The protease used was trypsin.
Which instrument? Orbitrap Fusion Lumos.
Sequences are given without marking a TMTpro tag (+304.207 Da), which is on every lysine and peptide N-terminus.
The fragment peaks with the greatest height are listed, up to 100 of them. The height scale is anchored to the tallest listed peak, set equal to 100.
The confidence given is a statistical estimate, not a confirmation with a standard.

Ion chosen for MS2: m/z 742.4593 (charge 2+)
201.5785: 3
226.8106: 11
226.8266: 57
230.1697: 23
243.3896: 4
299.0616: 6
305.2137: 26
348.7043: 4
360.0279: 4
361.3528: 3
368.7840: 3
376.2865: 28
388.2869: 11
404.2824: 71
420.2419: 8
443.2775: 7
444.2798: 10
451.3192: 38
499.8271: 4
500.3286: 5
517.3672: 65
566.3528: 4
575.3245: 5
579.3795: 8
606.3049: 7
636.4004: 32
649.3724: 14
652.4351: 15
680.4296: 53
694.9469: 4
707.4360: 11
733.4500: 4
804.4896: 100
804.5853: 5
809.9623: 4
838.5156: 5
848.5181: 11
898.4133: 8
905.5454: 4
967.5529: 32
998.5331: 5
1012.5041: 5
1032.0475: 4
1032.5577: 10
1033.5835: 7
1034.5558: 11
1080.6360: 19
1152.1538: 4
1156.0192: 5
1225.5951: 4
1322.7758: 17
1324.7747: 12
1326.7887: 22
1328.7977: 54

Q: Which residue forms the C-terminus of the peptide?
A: K = lysine.

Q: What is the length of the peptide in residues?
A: Its length is 8 residues.

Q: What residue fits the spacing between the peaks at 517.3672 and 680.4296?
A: The residue matching the gap of 163.0624 is tyrosine (Y), residue mass 163.0633.

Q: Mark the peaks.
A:
804.4896: y5
404.2824: b1
517.3672: b2
680.4296: b3
451.3192: y1
636.4004: y3
967.5529: y6
376.2865: a1
305.2137: cleaved tag
1080.6360: y7
652.4351: a3
848.5181: b5
707.4360: y4
579.3795: y2
905.5454: b6
733.4500: prec-H2O^2

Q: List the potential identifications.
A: VIYPAGQK (prob. 99%)

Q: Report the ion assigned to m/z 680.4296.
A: The peak at m/z 680.4296 is b3: the first 3 residues (VIY), charge 1+.

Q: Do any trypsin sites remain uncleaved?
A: No missed sites.

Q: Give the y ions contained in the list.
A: y1, y2, y3, y4, y5, y6 and y7.